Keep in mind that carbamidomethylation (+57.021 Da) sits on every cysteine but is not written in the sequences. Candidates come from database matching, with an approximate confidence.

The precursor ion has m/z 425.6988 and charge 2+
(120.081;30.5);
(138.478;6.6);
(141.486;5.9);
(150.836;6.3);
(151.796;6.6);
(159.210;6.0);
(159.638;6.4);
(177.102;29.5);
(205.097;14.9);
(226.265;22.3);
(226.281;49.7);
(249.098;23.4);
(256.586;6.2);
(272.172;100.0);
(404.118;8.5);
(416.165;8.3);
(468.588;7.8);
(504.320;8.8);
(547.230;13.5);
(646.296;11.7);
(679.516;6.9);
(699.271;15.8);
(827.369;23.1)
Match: GFVCDPR
Certainty: 0.95
Mods: only the fixed ones | Formula: C36H55N11O11S | Calculated monoisotopic mass: 849.3803 Da | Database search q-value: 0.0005 | Protein: Aconitase/3-isopropylmalate dehydratase large subunit alpha/beta/alpha domain-containing protein (CHLRE_01g004500v5, A8JG03) | Position in protein: 478-484 | Precursor neutral mass: 849.383 Da
Assignments:
imm. F: 120.081
a2: 177.102
b2: 205.097
y2: 272.172
y4: 547.230
y5: 646.296

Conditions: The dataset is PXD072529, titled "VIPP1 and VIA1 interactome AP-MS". The study covers Synechocystis sp. PCC 6803 and Chlamydomonas reinhardtii. Proteins were cut into peptides with trypsin. Fragmentation type: HCD.